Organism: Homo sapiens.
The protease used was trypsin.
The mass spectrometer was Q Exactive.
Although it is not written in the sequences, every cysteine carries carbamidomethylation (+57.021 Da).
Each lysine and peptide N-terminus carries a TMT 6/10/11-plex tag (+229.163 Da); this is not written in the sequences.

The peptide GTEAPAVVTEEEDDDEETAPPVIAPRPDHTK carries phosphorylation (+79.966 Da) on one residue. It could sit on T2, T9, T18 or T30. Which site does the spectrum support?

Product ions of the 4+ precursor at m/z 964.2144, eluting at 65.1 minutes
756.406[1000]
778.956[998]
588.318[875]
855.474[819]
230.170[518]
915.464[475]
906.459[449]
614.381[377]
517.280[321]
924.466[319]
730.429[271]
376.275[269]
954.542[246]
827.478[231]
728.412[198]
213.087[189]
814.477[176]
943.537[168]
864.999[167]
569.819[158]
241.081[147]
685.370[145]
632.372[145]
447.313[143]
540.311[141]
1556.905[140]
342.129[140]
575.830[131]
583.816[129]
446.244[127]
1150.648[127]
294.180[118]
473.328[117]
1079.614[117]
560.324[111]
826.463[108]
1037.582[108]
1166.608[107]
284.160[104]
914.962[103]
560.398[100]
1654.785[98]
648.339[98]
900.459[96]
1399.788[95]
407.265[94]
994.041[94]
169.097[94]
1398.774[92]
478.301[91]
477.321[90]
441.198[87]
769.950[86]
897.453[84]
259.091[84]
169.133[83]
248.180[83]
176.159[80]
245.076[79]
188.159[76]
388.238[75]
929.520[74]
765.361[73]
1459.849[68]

The modified residue is T9: GTEAPAVVT(ph)EEEDDDEETAPPVIAPRPDHTK. A modification at T9 accounts for b4 at 588.318, b6 at 756.406 and b7 at 855.474, whereas one at T2 does not. Putting the modification on T9 matches y14^2 at 864.999, y15^2 at 929.520 and y16^2 at 994.041; putting it on T18 does not. With the modification on T9 there is a fit to y3 at 614.381, y11^2 at 730.429 and y12^2 at 778.956; with it on T30 there is not.

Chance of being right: 99%
Fragment matches: 756.406 (b6) | 778.956 (y12^2) | 588.318 (b4) | 855.474 (b7) | 230.170 (tag ion) | 614.381 (y3) | 517.280 (b3) | 730.429 (y11^2) | 376.275 (y1) | 954.542 (b8) | 827.478 (a7) | 728.412 (a6) | 213.087 (internal PD) | 814.477 (y13^2) | 864.999 (y14^2) | 241.081 (internal EE-H2O) | 685.370 (b5) | 632.372 (y9^2) | 540.311 (y7^2) | 1556.905 (y12) | 575.830 (y8^2) | 1150.648 (y8) | 294.180 (internal PPV) | 1079.614 (y7) | 560.324 (a4) | 826.463 (y5) | 1037.582 (b9-H3PO4) | 407.265 (internal PPVI) | 994.041 (y16^2) | 169.097 (internal AP) | 478.301 (internal PPVIA) | 477.321 (y2) | 769.950 (y12-H2O^2) | 259.091 (internal EE) | 245.076 (internal ED) | 388.238 (b2) | 929.520 (y15^2) | 1459.849 (y11)